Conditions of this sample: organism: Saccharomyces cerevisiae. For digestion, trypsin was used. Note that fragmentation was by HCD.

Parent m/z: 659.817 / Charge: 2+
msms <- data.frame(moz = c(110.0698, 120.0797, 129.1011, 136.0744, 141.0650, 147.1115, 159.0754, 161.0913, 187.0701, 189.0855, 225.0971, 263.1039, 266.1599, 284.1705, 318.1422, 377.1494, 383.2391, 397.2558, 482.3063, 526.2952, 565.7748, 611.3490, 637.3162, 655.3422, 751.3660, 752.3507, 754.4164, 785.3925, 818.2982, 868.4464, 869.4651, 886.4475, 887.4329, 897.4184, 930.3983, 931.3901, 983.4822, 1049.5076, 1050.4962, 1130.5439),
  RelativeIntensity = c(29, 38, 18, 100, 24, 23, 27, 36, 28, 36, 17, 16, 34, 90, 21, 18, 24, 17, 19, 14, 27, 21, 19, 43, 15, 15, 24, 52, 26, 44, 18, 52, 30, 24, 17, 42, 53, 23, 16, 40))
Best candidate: STFDNVEELHK
Confidence in the match: almost certain
PTMs: none
Formula: C57H87N15O21
Calculated mass: 1317.6201 Da
Share of listed intensity explained: 49%
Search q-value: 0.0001
Precursor neutral mass: 1317.619 Da
Residues the ladder does not order: S1-T2
Labelled peaks:
110.0698	imm(H)
120.0797	imm(F)
129.1011	y1-H2O
147.1115	y1
161.0913	a2
189.0855	b2
263.1039	FD internal
266.1599	y2-H2O
284.1705	y2
318.1422	b3-H2O
397.2558	y3
526.2952	y4
565.7748	y9(2+)
655.3422	y5
754.4164	y6
868.4464	y7
983.4822	y8
1130.5439	y9